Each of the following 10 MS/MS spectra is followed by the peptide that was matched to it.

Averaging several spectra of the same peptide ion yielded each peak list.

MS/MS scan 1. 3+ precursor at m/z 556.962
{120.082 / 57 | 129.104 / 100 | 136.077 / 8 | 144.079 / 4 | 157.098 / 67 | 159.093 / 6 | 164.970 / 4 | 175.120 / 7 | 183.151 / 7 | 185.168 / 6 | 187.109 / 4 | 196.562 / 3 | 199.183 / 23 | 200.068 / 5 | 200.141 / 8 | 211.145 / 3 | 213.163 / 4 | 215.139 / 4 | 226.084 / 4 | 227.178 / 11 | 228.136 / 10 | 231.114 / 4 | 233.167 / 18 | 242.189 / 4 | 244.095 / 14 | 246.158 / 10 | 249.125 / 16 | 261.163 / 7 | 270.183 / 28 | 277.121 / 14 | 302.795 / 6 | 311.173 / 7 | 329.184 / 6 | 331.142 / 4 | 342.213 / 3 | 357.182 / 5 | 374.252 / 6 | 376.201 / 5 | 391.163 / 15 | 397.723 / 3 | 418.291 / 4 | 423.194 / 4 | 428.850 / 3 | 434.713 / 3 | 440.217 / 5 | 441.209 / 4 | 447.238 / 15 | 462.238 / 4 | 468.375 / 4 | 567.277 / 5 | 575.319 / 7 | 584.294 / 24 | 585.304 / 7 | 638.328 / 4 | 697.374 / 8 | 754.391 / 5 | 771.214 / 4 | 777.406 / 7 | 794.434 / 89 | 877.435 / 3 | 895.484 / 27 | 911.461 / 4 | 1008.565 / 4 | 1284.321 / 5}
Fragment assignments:
175.120  y1 +R
376.201  y3 +NS
447.238  y4 +A
584.294  y5 +H
697.374  y6 +L
794.434  y7 +P
397.723  y7^2+
895.484  y8 +T
1008.565  y9 +L
227.178  b2 +IL
374.252  b3 +F
567.277  y5-17
777.406  y7-17
199.183  a2
311.173  internal-NLT-18
329.184  internal-NLT
120.082  Imm-F
585.304  y5 isotope
Peptide candidates:
1) ILFE[Carboxy]NLTPLHANSR (confidence 99%)

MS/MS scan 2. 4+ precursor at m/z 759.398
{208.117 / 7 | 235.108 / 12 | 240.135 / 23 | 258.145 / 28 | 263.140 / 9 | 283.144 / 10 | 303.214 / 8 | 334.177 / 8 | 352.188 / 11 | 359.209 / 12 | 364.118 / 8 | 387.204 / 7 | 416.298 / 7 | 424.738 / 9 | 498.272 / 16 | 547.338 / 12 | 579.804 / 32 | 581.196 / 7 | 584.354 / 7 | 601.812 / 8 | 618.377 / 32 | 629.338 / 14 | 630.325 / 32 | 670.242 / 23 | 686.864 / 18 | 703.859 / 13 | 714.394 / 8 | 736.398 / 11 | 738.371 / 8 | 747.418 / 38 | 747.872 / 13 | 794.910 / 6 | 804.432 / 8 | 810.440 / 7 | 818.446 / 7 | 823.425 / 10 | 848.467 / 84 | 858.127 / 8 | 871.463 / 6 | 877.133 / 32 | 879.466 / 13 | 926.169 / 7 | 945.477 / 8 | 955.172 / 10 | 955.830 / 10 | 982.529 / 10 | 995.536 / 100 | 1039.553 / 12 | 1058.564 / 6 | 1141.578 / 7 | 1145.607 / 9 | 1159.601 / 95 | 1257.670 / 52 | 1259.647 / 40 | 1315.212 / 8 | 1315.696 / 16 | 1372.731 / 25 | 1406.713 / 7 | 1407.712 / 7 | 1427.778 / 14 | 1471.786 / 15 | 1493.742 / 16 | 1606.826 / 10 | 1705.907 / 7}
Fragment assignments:
303.214  y2 +KR
416.298  y3 +L
547.338  y4 +M
618.377  y5 +A
747.418  y6 +E
848.467  y7 +T
424.738  y7^2+
995.536  y8 +F
498.272  y8^2+
579.804  y9^2+ +Y
1257.670  y10 +V
629.338  y10^2+
1427.778  y12 +GL
714.394  y12^2+
810.440  y21^3+
1315.696  y24^2+ +GGS
258.145  b3 +GLS
1141.578  y9-17
240.135  b3-18
387.204  b4-18
235.108  internal-SF
263.140  internal-VY
334.177  internal-YGL
Peptide candidates:
1) GLSFGGSLIR[Deamidated]PEATGYGLVYFTEAMLKR (confidence 90%)

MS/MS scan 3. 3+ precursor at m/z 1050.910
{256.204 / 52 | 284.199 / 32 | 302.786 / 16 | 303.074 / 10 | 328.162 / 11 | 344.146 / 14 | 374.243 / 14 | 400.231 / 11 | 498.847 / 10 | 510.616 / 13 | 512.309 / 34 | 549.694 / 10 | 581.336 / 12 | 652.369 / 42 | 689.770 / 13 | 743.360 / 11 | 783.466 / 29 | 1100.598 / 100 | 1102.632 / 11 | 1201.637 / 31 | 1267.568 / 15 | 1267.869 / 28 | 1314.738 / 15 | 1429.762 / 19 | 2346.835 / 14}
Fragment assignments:
374.243  y3 +NLK
1100.598  y10
1201.637  y11 +T
1314.738  y12 +L
1429.762  y13 +D
284.199  b2 +[Carbamidomethyl]-II
512.309  b4 +DL
783.466  b7 +SAI
581.336  b5-18
652.369  b6-18
256.204  a2
344.146  internal-DEV
Peptide candidates:
1) [Carbamidomethyl]-IIDLSAIQDEVILVAADLTPSETAQLNLK (confidence 90%)

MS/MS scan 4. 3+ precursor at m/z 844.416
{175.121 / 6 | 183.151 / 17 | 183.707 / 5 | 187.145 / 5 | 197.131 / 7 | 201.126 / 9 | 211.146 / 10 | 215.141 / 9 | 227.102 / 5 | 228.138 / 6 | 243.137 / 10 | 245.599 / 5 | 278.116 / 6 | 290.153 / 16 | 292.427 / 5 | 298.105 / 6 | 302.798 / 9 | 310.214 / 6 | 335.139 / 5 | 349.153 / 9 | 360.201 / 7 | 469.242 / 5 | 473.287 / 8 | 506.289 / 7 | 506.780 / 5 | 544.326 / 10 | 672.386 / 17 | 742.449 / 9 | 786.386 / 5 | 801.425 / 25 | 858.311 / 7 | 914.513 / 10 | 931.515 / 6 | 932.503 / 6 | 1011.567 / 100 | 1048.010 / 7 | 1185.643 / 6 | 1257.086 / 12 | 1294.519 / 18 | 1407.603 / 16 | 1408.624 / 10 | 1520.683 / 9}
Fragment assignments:
175.121  y1 +R
360.201  y3 +NA
473.287  y4 +I
544.326  y5 +A
672.386  y6 +Q
801.425  y7 +E
914.513  y8 +L
1011.567  y9 +P
506.289  y9^2+
1048.010  y18^2+
290.153  b2 +[Carbamyl]-VF
1294.519  b10
1407.603  b11 +L
1520.683  b12 +L
183.151  internal-LP-28
211.146  internal-LP
215.141  internal-LE-28
228.138  internal-IN
243.137  internal-LE
1408.624  b11 isotope
Peptide candidates:
1) [Carbamyl]-VFFTC[Carbamidomethyl]DSHEQLLPLEQAINAR (confidence 99%)

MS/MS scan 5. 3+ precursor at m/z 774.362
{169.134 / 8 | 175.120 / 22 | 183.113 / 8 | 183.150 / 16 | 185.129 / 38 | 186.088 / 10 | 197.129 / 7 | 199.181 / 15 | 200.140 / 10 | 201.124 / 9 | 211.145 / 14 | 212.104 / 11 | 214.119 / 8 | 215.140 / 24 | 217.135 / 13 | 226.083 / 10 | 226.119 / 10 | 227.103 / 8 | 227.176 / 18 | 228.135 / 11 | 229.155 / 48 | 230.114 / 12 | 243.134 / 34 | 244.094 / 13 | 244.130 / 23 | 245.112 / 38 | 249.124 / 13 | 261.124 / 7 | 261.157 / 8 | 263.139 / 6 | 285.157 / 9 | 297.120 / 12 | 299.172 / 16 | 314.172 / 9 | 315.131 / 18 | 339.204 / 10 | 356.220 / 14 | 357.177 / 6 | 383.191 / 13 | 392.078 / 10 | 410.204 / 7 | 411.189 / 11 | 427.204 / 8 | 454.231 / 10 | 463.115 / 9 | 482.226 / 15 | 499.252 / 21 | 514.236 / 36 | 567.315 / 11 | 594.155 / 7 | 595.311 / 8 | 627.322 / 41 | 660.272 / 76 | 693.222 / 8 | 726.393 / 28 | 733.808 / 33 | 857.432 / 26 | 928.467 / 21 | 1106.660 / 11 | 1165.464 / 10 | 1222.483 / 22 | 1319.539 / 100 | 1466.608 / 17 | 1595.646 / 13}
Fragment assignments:
175.120  y1 +R
427.204  y3 +HD
514.236  y4 +S
627.322  y5 +I
726.393  y6 +V
857.432  y7 +M
928.467  y8 +A
185.129  b2 +AL
314.172  b3 +E
499.252  b5 +NA
410.204  b4-18
411.189  b4-17
482.226  b5-17
595.311  b6-17
297.120  internal-ENA-18
299.172  internal-NAL
315.131  internal-ENA
356.220  internal-LLE
357.177  internal-LEN
Peptide candidates:
1) ALENALLEFP[Oxidation]GC[Cysteinyl]AMVISHDR (confidence 85%)
2) ALENALLEFPGC[Cysteinyl]AM[Oxidation]VISHDR (confidence 15%)
These differ only in where the modification sits.

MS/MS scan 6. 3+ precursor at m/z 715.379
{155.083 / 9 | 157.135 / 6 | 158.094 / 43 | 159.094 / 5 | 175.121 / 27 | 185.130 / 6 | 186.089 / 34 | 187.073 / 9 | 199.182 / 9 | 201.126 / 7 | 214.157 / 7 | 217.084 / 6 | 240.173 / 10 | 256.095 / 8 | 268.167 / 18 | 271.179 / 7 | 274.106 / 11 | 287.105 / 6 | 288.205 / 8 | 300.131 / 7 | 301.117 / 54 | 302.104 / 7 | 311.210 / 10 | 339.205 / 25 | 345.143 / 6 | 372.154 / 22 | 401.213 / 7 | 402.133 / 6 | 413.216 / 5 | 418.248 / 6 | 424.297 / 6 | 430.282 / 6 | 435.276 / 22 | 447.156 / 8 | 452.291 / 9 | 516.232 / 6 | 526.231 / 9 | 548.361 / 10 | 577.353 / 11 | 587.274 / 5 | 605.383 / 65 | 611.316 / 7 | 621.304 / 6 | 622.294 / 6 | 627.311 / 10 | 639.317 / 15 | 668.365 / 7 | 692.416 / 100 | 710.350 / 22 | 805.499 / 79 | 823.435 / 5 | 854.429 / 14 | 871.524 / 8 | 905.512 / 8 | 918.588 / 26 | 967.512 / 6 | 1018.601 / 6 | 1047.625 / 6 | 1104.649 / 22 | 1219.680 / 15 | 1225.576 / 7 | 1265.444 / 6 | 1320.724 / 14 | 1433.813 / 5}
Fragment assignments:
175.121  y1 +R
288.205  y2 +L
435.276  y3 +F
548.361  y4 +I
605.383  y5 +G
692.416  y6 +S
805.499  y7 +L
918.588  y8 +I
1047.625  y9 +E
1104.649  y10 +G
1219.680  y11 +D
1320.724  y12 +T
1433.813  y13 +L
187.073  b2 +[Carboxymethyl]-GA
302.104  b3 +D
158.094  y1-17
271.179  y2-17
418.248  y3-17
622.294  b7-18
274.106  a3
155.083  internal-PG
157.135  internal-IA-28
185.130  internal-IA
201.126  internal-LS
217.084  internal-TD
268.167  internal-PGI
339.205  internal-APGI
401.213  internal-ALTD
452.291  internal-PGIAL
159.094  y1-17 isotope
Peptide candidates:
1) [Carboxymethyl]-GADAPGIALTDGEILSGIFLR (confidence 99%)

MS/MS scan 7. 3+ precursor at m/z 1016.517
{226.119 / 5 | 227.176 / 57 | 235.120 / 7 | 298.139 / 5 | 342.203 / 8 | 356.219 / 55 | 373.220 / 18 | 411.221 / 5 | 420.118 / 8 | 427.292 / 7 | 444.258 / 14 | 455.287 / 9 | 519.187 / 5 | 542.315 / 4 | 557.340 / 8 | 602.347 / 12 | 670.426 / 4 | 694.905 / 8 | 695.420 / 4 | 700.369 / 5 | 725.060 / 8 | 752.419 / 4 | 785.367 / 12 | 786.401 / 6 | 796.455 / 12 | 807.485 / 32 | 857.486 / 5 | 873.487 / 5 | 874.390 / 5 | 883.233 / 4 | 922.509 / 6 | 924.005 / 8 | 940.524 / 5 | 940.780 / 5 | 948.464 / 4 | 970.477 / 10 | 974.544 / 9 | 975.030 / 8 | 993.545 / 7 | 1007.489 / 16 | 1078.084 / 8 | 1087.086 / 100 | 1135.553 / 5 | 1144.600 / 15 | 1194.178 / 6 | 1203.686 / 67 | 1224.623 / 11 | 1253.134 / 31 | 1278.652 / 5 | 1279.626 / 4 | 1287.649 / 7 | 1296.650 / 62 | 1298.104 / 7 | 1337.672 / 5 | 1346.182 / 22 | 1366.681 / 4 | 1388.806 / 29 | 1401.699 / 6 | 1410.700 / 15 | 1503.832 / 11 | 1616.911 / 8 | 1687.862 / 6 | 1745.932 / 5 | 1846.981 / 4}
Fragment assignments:
373.220  y3 +PTR
444.258  y4 +A
557.340  y5 +L
670.426  y6 +L
807.485  y7 +H
922.509  y8 +D
993.545  y9 +A
1203.686  y11 +PL
602.347  y11^2+
1388.806  y13 +GK
694.905  y13^2+
1503.832  y14 +D
752.419  y14^2+
1616.911  y15 +L
873.487  y16^2+ +E
924.005  y17^2+ +T
227.176  b2 +IL
356.219  b3 +E
455.287  b4 +V
542.315  b5 +S
874.390  b8 +GC[Carbamidomethyl]D
1337.672  y25-18^2+
427.292  a4
342.203  internal-LEV
420.118  internal-SGC[Carbamidomethyl]D
Peptide candidates:
1) ILEVSGC[Carbamidomethyl]DPQ[Deamidated]TTELDGKPLADHLLAPTR (confidence 99%)

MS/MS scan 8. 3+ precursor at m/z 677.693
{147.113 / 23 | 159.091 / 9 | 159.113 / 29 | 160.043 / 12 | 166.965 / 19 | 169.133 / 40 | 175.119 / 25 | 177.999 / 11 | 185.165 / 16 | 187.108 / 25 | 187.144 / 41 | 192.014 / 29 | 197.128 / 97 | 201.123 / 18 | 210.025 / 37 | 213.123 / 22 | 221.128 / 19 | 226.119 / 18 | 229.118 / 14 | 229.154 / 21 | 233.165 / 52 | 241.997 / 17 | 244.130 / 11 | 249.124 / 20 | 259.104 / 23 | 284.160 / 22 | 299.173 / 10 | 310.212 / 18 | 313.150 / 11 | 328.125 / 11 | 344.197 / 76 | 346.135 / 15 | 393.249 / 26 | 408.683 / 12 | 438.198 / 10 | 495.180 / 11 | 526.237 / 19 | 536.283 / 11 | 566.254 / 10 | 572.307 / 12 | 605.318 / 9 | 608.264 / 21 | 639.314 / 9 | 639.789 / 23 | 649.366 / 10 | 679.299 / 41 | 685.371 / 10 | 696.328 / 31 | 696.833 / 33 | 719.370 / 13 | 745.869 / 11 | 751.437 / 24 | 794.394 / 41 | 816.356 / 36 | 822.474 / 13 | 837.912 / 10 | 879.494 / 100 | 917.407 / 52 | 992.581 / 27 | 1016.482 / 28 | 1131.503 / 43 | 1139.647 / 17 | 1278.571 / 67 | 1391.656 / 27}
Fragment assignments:
147.113  y1 +K
393.249  y3 +FV
197.128  y3^2+
751.437  y7
822.474  y8 +A
879.494  y9 +G
992.581  y10 +I
1139.647  y11 +F
229.154  y2-17
299.173  internal-IGAG
Peptide candidates:
1) M[Oxidation]M[Oxidation]SAPKITFIGAGSTIFVK (confidence 85%)
2) something unlisted (confidence 15%)

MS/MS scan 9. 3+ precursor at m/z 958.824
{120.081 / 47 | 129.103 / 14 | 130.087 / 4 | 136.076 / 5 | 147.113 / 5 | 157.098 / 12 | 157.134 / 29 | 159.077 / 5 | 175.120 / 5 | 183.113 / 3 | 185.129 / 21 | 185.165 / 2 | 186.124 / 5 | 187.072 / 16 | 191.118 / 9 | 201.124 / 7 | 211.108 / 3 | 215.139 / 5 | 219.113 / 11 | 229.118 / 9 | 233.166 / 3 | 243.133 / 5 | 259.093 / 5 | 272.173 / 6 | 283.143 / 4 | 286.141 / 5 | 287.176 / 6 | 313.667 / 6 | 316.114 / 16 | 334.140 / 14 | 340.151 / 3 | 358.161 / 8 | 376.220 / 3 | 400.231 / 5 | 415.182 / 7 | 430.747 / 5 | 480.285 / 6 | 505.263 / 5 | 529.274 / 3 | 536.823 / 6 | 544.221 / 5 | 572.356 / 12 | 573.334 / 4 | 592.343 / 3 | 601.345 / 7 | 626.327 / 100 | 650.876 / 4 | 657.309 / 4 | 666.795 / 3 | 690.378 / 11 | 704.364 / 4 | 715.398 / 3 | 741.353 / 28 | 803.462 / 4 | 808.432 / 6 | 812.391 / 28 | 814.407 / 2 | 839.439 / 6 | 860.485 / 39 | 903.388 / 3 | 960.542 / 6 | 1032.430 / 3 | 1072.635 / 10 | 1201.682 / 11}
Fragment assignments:
175.120  y1 +R
272.173  y2 +P
400.231  y3 +Q
529.274  y4 +E
626.327  y5 +P
313.667  y5^2+
741.353  y6 +D
812.391  y7 +A
185.129  b2 +AI
157.134  a2
159.077  internal-AD-28
187.072  internal-AD
191.118  internal-FA-28
201.124  internal-VE-28
211.108  internal-VE-18
219.113  internal-FA
229.118  internal-VE
334.140  internal-FAD
120.081  Imm-F
Peptide candidates:
1) AIFM[Oxidation]DQGRIVEQGAAKALFADPEQPR (confidence 90%)

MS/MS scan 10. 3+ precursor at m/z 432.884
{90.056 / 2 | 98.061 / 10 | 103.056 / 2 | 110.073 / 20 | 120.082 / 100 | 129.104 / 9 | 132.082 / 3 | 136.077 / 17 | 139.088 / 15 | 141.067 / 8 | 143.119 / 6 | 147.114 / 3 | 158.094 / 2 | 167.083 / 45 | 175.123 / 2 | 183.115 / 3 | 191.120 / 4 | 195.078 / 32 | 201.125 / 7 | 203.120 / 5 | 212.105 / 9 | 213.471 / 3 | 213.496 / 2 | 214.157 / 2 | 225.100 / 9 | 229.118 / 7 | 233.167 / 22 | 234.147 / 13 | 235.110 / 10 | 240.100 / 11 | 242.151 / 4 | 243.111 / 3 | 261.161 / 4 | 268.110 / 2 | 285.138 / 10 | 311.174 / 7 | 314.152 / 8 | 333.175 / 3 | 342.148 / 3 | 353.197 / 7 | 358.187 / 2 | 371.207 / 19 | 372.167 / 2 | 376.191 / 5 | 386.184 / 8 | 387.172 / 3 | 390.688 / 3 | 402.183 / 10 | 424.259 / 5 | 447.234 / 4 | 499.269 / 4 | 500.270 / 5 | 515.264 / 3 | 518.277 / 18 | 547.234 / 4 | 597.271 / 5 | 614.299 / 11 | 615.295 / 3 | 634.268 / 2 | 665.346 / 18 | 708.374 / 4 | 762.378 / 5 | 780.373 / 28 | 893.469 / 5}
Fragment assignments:
147.114  y1 +K
234.147  y2 +S
371.207  y3 +H
518.277  y4 +F
665.346  y5 +F
333.175  y5^2+
780.373  y6 +D
390.688  y6^2+
447.234  y7^2+ +L
129.104  y1-18
353.197  y3-18
500.270  y4-18
240.100  b2-17
386.184  b3-18
387.172  b3-17
499.269  b4-18
614.299  b5-18
158.094  a1
201.125  internal-LD-28
225.100  internal-HS
229.118  internal-LD
233.167  internal-FL-28
261.161  internal-FL
285.138  internal-FH
372.167  internal-FHS
376.191  internal-FLD
547.234  internal-DFFH
110.073  Imm-H
120.082  Imm-F
615.295  b5-18 isotope
Peptide candidates:
1) [Carbamidomethyl]-QAFLDFFHSK (confidence 99%)

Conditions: Organism of origin: Escherichia coli. The peptide ions were fragmented by HCD.